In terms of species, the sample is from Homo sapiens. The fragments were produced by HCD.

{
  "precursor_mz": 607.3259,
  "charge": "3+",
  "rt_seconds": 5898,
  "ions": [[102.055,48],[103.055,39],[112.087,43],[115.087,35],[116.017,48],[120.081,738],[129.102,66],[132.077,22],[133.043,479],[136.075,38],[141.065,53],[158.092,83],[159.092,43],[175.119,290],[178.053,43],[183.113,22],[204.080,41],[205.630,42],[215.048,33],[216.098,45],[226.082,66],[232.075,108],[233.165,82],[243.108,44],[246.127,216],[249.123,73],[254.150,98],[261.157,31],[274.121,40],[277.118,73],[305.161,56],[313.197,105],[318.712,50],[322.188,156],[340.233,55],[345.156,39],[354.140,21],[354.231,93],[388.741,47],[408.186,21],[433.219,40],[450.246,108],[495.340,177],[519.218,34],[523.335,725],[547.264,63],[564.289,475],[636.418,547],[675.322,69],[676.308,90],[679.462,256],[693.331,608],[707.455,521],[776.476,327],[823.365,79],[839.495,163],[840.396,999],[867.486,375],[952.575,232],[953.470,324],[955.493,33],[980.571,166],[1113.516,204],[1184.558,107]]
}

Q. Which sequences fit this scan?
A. RVGPLLAC[+57.0215]LFENQFR
Confidence: 99%
Next best: none found

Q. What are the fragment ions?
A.
y1 +R: 175.12
y2 +F: 322.19
y3 +Q: 450.25
y4 +N: 564.29
y5 +E: 693.33
y6 +F: 840.40
y8 +C[+57.0215]L: 1113.52
y9 +A: 1184.56
b3 +RVG: 313.20
b4(2+) +P: 205.63
b5 +L: 523.34
b6 +L: 636.42
b6(2+): 318.71
b7 +A: 707.46
b7(2+): 354.23
b8 +C[+57.0215]: 867.49
b9 +L: 980.57
y1-NH3: 158.09
y2-NH3: 305.16
y3-NH3: 433.22
y4-NH3: 547.26
y5-H2O: 675.32
y5-NH3: 676.31
y6-NH3: 823.37
b2-NH3(2+): 120.08
a5: 495.34
a7: 679.46
a8: 839.50
a9: 952.58
internal AC[+57.0215]-CO: 204.08
internal AC[+57.0215]: 232.08
internal LF-CO: 233.17
internal NQ: 243.11
internal C[+57.0215]L-CO: 246.13
internal FE-CO: 249.12
internal VGP: 254.15
internal LF: 261.16
internal C[+57.0215]L: 274.12
internal FE: 277.12
internal FENQ: 519.22
imm(E): 102.06
imm(R-NH3): 112.09
imm(C(cam)): 133.04